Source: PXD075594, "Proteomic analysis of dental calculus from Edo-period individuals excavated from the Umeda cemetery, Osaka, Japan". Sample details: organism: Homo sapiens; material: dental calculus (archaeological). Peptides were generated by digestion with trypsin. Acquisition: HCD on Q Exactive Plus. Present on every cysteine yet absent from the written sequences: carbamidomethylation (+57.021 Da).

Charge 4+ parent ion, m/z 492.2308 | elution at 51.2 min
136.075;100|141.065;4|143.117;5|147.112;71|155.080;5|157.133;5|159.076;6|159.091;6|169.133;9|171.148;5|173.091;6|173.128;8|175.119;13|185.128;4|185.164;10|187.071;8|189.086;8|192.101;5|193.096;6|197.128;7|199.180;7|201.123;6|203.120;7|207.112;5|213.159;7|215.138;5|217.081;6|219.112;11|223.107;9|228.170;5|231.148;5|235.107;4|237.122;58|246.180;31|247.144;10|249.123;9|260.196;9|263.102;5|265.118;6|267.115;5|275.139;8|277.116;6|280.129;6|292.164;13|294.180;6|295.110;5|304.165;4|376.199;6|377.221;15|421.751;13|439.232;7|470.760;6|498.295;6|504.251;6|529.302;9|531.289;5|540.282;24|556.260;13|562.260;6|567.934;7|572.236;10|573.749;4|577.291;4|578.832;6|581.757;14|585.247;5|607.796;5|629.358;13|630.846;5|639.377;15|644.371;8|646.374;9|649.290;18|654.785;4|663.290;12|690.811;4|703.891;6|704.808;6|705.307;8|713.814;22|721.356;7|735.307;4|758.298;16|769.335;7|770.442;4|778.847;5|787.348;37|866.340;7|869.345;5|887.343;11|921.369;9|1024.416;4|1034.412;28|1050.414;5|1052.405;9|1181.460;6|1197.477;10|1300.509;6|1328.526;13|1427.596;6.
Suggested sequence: TYKFEGEARDNDYMVK
Estimated confidence: near certain
Chemical formula: C86H128N22O29S | Calculated mass: 1964.8938 Da | Intensity explained: 46% | Cleavages seen: 9 of 15 | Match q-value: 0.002
Fragment matches: 136.08 [imm Y] | 147.11 [y1] | 159.08 [int EG-CO] | 187.07 [int EG] | 228.17 [y2-H2O] | 237.12 [a2] | 246.18 [y2] | 249.12 [int FE-CO] | 265.12 [b2] | 267.12 [int YM-CO] | 277.12 [int FE] | 292.16 [int YK] | 295.11 [int YM] | 377.22 [y3] | 439.23 [int YKF] | 540.28 [b4] | 556.26 [y9++] | 567.93 [y14+++] | 649.29 [y11++] | 704.81 [b12-H2O++] | 705.31 [b12-NH3++] | 713.81 [b12++] | 787.35 [y13++]